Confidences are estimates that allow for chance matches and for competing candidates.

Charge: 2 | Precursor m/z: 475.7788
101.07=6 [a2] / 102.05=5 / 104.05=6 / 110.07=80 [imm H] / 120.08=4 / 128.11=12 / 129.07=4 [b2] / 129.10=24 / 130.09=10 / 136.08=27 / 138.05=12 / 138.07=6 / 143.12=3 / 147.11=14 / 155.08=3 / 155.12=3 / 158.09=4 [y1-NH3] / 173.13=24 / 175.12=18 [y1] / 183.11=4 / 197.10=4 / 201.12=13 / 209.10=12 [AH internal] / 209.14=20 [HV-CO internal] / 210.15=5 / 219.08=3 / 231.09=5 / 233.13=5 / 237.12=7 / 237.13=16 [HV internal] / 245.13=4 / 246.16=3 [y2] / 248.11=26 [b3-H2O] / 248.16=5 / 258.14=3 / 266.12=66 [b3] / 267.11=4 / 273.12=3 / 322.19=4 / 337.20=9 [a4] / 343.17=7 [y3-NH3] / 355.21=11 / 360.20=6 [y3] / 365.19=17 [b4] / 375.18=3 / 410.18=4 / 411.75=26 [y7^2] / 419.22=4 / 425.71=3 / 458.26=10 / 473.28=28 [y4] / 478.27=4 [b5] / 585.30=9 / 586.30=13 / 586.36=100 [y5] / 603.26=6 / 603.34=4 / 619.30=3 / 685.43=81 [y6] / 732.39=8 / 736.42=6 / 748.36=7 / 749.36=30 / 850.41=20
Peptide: GAHVIINAR
Match probability: 0.99
Other possibilities: n/a
Modifications: none | Error: -2.8 ppm | Backbone bonds with an ion: 7 of 8 | Protein: Drebrin-like protein B (LOC116297894, A0A6P8I2N6) | Protein positions: 110-118 | Measured neutral mass: 949.543 Da | Order taken from the database: G1-A2

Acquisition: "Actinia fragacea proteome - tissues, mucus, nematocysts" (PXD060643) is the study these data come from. Sample species: Actinia fragacea. Experimental condition: extract: SDT buffer protein extract, trypsin digest. Enzymatic digestion was performed using trypsin. The fragmentation method was HCD, and the measurements were made on Q Exactive HF.